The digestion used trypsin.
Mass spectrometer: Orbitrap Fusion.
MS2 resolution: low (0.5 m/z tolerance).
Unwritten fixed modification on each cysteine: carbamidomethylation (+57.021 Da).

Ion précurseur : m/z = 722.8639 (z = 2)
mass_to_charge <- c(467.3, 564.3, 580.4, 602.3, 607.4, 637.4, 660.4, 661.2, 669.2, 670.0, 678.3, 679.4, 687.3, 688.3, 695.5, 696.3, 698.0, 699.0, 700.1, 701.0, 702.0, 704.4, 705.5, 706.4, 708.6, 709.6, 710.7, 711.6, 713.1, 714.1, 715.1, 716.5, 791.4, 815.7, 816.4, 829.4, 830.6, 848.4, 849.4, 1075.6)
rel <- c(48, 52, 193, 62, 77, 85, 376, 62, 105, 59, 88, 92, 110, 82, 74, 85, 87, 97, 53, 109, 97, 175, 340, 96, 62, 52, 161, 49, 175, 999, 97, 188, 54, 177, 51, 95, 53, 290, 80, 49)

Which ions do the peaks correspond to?
564.3 -> y4, 678.3 -> y5, 791.4 -> y6, 848.4 -> y7, 1075.6 -> y9, 602.3 -> y10 2+, 660.4 -> y5-H2O, 467.3 -> b4-NH3, 580.4 -> b5-NH3, 637.4 -> b6-NH3, 714.1 -> prec-H2O 2+, 849.4 -> y7 iso1

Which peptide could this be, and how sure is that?
QIQNLGLNQECK, confident

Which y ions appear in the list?
y4, y5, y6, y7, y9 and y10.

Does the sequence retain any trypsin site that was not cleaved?
There are none.

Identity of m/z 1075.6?
m/z 1075.6 is identified as y9, representing the last 9 residues (NLGLNQECK), charge 1+.